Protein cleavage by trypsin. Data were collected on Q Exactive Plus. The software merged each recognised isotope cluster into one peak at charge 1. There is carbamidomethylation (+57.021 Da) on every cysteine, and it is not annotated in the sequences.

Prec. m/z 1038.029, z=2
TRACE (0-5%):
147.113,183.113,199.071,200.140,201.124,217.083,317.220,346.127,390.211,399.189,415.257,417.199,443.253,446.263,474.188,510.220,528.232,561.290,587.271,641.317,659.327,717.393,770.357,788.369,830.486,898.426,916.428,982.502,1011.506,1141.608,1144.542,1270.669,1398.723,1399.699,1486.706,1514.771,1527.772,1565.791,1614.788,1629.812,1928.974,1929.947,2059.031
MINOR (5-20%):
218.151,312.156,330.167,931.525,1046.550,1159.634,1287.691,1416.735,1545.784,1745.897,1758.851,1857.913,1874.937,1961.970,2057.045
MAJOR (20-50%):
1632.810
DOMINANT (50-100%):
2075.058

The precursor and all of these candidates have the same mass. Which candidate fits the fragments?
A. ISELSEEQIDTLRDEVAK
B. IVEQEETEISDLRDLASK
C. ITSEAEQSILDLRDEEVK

Answer: A
Counting the matched b and y ions gives 27 for A, 3 for B and 3 for C.

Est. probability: 99%
Peaks accounted for:
147.113,y1
183.113,b2-H2O
199.071,internal-SE-H2O
200.140,y2-H2O
201.124,b2
217.083,internal-SE
218.151,y2
312.156,b3-H2O
317.220,y3
330.167,b3
346.127,internal-SEE
415.257,a4
417.199,internal-SELS
443.253,b4
446.263,y4
474.188,internal-SEEQ
561.290,y5
641.317,b6-H2O
659.327,b6
717.393,y6
770.357,b7-H2O
788.369,b7
898.426,b8-H2O
916.428,b8
931.525,y8
1011.506,b9-H2O
1046.550,y9
1144.542,b10
1159.634,y10
1270.669,y11-NH3
1287.691,y11
1398.723,y12-H2O
1399.699,y12-NH3
1416.735,y12
1514.771,b13
1527.772,y13-H2O
1545.784,y13
1614.788,y14-H2O
1629.812,b14
1632.810,y14
1745.897,y15
1758.851,b15
1857.913,b16
1874.937,y16
1961.970,y17
2075.058,precursor